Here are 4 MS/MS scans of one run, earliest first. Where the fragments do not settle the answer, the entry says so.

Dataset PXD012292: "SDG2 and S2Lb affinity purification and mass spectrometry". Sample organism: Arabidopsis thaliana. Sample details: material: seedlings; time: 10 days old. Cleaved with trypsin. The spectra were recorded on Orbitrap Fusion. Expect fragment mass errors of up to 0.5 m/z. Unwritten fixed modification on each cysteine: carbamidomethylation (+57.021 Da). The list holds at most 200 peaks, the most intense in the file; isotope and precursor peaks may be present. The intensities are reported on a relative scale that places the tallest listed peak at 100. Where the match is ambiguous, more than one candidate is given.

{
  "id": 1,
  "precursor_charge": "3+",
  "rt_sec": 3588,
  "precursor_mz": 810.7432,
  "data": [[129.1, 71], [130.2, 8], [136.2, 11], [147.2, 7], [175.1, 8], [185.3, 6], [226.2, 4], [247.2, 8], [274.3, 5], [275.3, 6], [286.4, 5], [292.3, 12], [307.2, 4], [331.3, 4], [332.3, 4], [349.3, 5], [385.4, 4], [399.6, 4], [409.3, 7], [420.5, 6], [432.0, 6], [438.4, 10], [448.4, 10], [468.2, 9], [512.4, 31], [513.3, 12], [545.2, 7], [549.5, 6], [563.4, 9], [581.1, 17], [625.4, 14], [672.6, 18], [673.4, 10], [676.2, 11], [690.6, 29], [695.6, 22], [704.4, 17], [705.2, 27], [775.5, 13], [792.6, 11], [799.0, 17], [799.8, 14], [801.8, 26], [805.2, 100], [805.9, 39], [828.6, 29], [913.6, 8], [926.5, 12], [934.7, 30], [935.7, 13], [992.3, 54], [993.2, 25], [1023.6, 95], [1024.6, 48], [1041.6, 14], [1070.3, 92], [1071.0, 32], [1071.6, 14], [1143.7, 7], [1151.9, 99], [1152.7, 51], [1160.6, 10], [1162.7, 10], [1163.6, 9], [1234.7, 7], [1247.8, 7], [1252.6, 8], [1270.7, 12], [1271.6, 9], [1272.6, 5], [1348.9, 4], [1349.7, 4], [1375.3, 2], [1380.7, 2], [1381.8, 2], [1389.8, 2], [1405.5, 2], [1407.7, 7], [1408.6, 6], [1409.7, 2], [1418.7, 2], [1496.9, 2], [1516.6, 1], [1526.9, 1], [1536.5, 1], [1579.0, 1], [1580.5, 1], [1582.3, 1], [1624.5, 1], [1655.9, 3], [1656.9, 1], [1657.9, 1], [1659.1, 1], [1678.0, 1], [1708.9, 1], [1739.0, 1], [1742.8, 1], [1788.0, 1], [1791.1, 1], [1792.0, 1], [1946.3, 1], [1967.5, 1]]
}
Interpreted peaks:
| m/z | ion |
|---|---|
| 175.1 | y1 |
| 512.4 | y4 |
| 625.4 | y5 |
| 926.5 | y8 |
| 1023.6 | y9 |
| 1160.6 | y10 |
| 581.1 | y10 2+ |
| 1247.8 | y11 |
| 1348.9 | y12 |
| 1655.9 | y14 |
| 828.6 | y14 2+ |
| 934.7 | y16 2+ |
| 992.3 | y17 2+ |
| 1070.3 | y19 2+ |
| 1151.9 | y20 2+ |
| 292.3 | b2 |
| 448.4 | b4 |
| 563.4 | b5 |
| 676.2 | b6 |
| 775.5 | b7 |
| 468.2 | b8 2+ |
| 1270.7 | b11 |
| 1407.7 | b12 |
| 704.4 | b12 2+ |
| 274.3 | b2-H2O |
| 275.3 | b2-NH3 |
| 545.2 | b5-H2O |
| 1252.6 | b11-H2O |
| 1389.8 | b12-H2O |
| 695.6 | b12-H2O 2+ |
| 1041.6 | y18 2+ or b18 2+ |
| 805.2 | precursor-H2O 3+ |
| 136.2 | Y immonium |
| 513.3 | y4 M+1 |
| 1024.6 | y9 M+1 |
| 1271.6 | b11 M+1 |
| 1349.7 | y12 M+1 |
| 1408.6 | b12 M+1 |
| 1656.9 | y14 M+1 |
Peptide: KYGVDLVCFTSHPTTVIYSSR
Confidence: 0.99
Modified residues: only the fixed ones
Calculated monoisotopic mass: 2429.2049 Da
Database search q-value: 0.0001

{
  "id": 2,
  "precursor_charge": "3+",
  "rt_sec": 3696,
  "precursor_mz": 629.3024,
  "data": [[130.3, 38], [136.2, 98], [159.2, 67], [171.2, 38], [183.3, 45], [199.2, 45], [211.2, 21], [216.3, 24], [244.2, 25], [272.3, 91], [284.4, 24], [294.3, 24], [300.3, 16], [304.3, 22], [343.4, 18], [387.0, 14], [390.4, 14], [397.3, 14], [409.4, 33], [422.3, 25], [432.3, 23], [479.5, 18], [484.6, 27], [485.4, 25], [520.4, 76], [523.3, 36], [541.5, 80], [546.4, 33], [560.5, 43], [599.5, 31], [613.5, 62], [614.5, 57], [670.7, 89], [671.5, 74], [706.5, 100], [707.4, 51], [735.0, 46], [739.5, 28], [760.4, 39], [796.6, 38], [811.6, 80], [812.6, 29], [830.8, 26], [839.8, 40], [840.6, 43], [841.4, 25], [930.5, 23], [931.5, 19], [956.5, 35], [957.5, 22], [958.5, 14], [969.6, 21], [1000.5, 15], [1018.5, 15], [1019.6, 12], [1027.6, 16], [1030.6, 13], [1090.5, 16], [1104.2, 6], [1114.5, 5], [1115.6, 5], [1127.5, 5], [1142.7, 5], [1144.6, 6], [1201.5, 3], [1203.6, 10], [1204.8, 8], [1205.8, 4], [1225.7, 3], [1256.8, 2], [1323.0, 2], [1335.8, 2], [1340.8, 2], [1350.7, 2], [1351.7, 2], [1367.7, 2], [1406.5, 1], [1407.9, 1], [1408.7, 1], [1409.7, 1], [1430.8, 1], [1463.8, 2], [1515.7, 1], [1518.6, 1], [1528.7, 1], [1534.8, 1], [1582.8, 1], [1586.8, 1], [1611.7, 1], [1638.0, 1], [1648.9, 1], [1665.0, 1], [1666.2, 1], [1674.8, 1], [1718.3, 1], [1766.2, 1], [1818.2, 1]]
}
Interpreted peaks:
| m/z | ion |
|---|---|
| 294.3 | y2 |
| 520.4 | y4 |
| 796.6 | y6 |
| 956.5 | y7 |
| 1027.6 | y8 |
| 1114.5 | y9 |
| 1201.5 | y10 |
| 1582.8 | y13 |
| 304.3 | b2 |
| 343.4 | b5 2+ |
| 387.0 | b6 2+ |
| 930.5 | b8 |
| 1090.5 | b9 |
| 1203.6 | b10 |
| 1463.8 | b12 |
| 136.2 | Y immonium |
| 957.5 | y7 M+1 |
Peptide: RFFYASSACIYPEFK
Confidence: 0.99
Modified residues: only the fixed ones
Calculated monoisotopic mass: 1884.8869 Da
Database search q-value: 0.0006
Protein: GDP-mannose 3,5-epimerase (At5g28840, Q93VR3)
Species: Arabidopsis thaliana

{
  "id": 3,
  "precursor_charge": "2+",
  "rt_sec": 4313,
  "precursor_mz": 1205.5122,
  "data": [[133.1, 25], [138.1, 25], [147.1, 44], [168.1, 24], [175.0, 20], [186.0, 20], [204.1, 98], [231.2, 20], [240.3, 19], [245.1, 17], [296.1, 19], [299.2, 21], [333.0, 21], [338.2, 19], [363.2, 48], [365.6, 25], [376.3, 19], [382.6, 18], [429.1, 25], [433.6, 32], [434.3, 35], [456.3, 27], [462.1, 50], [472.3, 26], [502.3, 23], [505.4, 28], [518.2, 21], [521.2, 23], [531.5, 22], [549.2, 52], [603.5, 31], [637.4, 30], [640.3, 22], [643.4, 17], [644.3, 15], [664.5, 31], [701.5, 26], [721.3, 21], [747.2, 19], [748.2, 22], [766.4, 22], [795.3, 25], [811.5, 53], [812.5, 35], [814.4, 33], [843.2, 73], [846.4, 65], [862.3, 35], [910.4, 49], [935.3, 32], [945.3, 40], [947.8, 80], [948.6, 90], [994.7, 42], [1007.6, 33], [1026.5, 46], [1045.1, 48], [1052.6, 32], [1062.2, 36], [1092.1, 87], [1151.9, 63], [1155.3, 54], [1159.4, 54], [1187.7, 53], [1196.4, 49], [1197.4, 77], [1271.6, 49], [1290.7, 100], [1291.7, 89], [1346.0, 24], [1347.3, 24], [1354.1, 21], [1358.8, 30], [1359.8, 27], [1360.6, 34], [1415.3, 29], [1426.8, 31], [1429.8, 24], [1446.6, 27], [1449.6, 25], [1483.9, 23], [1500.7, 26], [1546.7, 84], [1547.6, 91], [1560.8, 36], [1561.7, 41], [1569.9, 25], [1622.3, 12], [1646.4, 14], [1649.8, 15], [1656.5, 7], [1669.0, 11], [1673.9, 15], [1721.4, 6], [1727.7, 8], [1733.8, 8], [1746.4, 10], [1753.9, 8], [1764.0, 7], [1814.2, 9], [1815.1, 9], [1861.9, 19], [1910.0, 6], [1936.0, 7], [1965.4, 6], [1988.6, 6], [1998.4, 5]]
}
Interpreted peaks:
| m/z | ion |
|---|---|
| 147.1 | y1 |
| 664.5 | y6 |
| 811.5 | y7 |
| 910.4 | y8 |
| 1271.6 | y11 |
| 1358.8 | y12 |
| 1560.8 | y14 |
| 1673.9 | y15 |
| 1861.9 | y17 |
| 363.2 | b3 |
| 462.1 | b4 |
| 549.2 | b5 |
| 1052.6 | b10 |
| 1500.7 | b14 |
| 133.1 | a1 |
| 521.2 | a5 |
| 1196.4 | precursor-H2O 2+ |
| 1197.4 | precursor-NH3 2+ |
| 812.5 | y7 M+1 |
| 1359.8 | y12 M+1 |
| 1561.7 | y14 M+1 |
Peptide: CSDVSSTIDSSLTM[Oxidation]VM[Oxidation]GDDMVK
Confidence: 0.60
Not ruled out: CSDVSSTIDSSLTM[Oxidation]VMGDDM[Oxidation]VK (0.35)
The site of the modification is ambiguous.

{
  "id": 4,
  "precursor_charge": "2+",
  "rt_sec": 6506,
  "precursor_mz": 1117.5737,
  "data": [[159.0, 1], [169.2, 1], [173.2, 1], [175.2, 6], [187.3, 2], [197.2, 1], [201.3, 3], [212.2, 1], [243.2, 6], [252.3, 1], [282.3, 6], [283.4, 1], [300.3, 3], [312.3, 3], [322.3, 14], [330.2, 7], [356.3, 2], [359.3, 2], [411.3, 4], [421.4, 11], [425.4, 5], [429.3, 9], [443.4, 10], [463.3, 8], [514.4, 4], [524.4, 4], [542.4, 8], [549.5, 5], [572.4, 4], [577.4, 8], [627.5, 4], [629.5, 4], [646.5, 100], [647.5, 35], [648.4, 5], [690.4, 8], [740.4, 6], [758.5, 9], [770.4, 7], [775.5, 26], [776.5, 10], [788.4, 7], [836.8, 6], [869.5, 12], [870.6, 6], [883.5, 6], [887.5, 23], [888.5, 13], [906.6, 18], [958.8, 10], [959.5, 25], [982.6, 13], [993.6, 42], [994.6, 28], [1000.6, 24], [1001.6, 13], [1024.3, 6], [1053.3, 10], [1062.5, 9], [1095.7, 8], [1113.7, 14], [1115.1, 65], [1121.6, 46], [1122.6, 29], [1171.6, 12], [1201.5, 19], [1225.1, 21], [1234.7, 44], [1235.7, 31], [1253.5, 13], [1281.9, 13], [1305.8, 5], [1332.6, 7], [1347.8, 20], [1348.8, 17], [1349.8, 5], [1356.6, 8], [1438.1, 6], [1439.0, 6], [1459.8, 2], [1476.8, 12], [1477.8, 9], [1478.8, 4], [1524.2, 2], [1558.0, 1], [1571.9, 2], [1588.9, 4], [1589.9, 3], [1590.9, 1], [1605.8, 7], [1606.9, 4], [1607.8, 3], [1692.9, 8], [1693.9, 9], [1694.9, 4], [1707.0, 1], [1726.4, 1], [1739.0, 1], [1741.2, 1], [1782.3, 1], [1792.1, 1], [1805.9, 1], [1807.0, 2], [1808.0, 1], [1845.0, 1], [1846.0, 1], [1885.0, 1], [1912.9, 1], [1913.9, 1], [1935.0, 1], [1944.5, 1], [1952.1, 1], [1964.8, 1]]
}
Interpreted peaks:
| m/z | ion |
|---|---|
| 175.2 | y1 |
| 322.3 | y2 |
| 421.4 | y3 |
| 549.5 | y5 |
| 646.5 | y6 |
| 775.5 | y7 |
| 906.6 | y8 |
| 993.6 | y9 |
| 1121.6 | y10 |
| 1234.7 | y11 |
| 1347.8 | y12 |
| 1476.8 | y13 |
| 1605.8 | y14 |
| 1692.9 | y15 |
| 300.3 | b3 |
| 429.3 | b4 |
| 542.4 | b5 |
| 758.5 | b7 |
| 887.5 | b8 |
| 1000.6 | b9 |
| 1113.7 | b10 |
| 169.2 | b2-H2O |
| 282.3 | b3-H2O |
| 411.3 | b4-H2O |
| 524.4 | b5-H2O |
| 740.4 | b7-H2O |
| 869.5 | b8-H2O |
| 982.6 | b9-H2O |
| 1095.7 | b10-H2O |
| 514.4 | a5 |
| 647.5 | y6 M+1 |
| 776.5 | y7 M+1 |
| 870.6 | b8-H2O M+1 |
| 888.5 | b8 M+1 |
| 994.6 | y9 M+1 |
| 1001.6 | b9 M+1 |
| 1122.6 | y10 M+1 |
| 1235.7 | y11 M+1 |
| 1348.8 | y12 M+1 |
| 1477.8 | y13 M+1 |
| 1606.9 | y14 M+1 |
| 1693.9 | y15 M+1 |
Peptide: VSLELSEEIIQSMEPGAVFR
Confidence: 0.99
Modified residues: none
Calculated monoisotopic mass: 2233.1300 Da
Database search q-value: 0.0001